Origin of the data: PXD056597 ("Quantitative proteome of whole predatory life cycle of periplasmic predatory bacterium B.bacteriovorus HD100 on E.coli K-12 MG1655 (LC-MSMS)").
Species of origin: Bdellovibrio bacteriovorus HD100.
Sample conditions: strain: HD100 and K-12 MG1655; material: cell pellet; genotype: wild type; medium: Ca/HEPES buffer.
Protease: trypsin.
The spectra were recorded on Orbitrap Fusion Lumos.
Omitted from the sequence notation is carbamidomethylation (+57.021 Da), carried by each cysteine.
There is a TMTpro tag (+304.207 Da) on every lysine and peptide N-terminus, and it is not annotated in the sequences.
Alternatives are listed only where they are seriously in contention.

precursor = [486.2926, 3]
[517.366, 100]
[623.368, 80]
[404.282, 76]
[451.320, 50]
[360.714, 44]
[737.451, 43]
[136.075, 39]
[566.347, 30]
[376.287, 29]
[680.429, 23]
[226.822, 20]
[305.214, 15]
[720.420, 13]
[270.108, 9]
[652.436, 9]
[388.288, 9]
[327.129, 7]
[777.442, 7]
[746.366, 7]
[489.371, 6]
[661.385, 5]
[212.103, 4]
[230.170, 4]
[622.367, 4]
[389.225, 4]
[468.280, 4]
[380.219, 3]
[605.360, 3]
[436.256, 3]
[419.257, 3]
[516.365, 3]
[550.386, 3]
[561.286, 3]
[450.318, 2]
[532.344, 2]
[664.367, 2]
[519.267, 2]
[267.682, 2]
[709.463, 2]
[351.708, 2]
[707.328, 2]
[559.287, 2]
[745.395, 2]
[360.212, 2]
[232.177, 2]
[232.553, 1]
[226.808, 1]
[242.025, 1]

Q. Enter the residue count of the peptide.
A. 8 amino acid residues.

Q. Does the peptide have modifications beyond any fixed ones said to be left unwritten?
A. Nope.

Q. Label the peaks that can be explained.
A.
* 451.320 = y1
* 566.347 = y2
* 623.368 = y3
* 720.420 = y4
* 360.714 = y4²⁺
* 777.442 = y5
* 389.225 = y5²⁺
* 404.282 = b1
* 517.366 = b2
* 680.429 = b3
* 737.451 = b4
* 605.360 = y3-H2O
* 351.708 = y4-H2O²⁺
* 380.219 = y5-H2O²⁺
* 376.287 = a1
* 489.371 = a2
* 652.436 = a3
* 212.103 = internal GPG
* 270.108 = internal PGD
* 327.129 = internal GPGD
* 136.075 = imm. Y
* 305.214 = whole tag

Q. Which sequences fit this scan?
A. VLYGPGDK
Confidence in the match: confident, 99%
Alternative assignments: n/a

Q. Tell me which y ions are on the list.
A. y1, y2, y3, y4 and y5.

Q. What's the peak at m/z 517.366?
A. The peak at m/z 517.366 is b2: the first 2 residues (VL), charge 1+.